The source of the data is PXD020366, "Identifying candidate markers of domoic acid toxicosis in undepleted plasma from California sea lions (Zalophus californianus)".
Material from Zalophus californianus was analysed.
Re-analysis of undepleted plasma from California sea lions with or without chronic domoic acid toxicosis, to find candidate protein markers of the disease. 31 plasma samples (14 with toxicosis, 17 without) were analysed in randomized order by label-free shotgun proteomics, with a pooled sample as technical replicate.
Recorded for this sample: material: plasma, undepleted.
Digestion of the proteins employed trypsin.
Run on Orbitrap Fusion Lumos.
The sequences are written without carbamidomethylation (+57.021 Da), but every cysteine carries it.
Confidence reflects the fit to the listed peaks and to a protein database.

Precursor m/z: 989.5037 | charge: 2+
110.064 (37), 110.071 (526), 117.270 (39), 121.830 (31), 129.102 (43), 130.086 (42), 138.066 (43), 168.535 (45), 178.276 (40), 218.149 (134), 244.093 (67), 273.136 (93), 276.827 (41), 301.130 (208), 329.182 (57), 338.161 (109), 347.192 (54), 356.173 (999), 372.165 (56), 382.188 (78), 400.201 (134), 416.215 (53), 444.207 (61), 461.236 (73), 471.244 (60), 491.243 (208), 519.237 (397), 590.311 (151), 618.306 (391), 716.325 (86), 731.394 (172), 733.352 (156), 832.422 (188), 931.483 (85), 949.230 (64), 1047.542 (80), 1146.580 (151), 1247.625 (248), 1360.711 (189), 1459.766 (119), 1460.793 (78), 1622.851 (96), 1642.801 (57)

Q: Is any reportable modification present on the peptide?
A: Nope.

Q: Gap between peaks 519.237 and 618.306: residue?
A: The distance between the peaks is 99.069, which fits the residue mass of valine (V), 99.068.

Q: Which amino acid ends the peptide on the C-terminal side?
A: Lysine, i.e. K.

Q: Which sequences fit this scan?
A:
* FAHYVITSQVVNSANEAK: 99%

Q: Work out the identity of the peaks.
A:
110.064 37 ?
110.071 526 Imm-H
117.270 39 ?
121.830 31 ?
129.102 43 y1-H2O
130.086 42 y1-NH3
138.066 43 ?
168.535 45 ?
178.276 40 ?
218.149 134 y2
244.093 67 int. NE
273.136 93 int. HY-CO
276.827 41 ?
301.130 208 int. HY
329.182 57 y3-H2O
338.161 109 b3-H2O
347.192 54 y3
356.173 999 b3
372.165 56 int. AHY
382.188 78 ?
400.201 134 int. HYV
416.215 53 int. TSQV
444.207 61 y4-NH3
461.236 73 y4
471.244 60 ?
491.243 208 a4
519.237 397 b4
590.311 151 a5
618.306 391 b5
716.325 86 y7-NH3
731.394 172 b6
733.352 156 y7
832.422 188 b7
931.483 85 y9
949.230 64 ?
1047.542 80 b9
1146.580 151 b10
1247.625 248 y12
1360.711 189 y13
1459.766 119 y14
1460.793 78 ?
1622.851 96 y15
1642.801 57 ?

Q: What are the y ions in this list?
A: y2, y3, y4, y7, y9, y12, y13, y14 and y15.

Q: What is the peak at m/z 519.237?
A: The identity of the m/z 519.237 peak is b4: the first 4 residues (FAHY), charge 1+.

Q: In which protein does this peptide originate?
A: Inter-alpha-trypsin inhibitor heavy chain H1 (ITIH1, A0A6J2CEM9), residues 65 to 82.